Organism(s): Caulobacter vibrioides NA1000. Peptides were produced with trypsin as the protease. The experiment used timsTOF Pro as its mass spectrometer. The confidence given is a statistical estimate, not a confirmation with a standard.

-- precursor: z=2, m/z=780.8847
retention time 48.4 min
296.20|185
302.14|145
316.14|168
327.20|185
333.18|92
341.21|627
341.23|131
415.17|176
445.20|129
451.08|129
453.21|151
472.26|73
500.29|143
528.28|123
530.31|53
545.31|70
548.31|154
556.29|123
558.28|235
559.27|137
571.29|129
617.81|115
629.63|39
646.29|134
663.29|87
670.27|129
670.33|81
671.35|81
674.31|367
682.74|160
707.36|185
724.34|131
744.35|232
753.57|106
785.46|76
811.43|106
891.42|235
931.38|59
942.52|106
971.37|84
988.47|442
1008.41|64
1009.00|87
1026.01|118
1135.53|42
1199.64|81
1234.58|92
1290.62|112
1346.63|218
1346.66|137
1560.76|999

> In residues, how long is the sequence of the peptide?
14 residues.

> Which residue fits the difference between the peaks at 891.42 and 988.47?
The observed gap, 97.05, agrees with the residue mass of proline (P), 97.05.

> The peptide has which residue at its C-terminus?
K, lysine.

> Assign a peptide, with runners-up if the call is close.
LTGGPFPFWGC(+57.02)PPK
Match confidence: confident, 99%
Not ruled out: nothing close

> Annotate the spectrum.
y3 +PPK 341.21
y6 +WGC(+57.02) 744.35
y7 +F 891.42
y8 +P 988.47
y9 +F 1135.53
y12 +GGP 1346.63
y13²⁺ +T 724.34
p 1560.76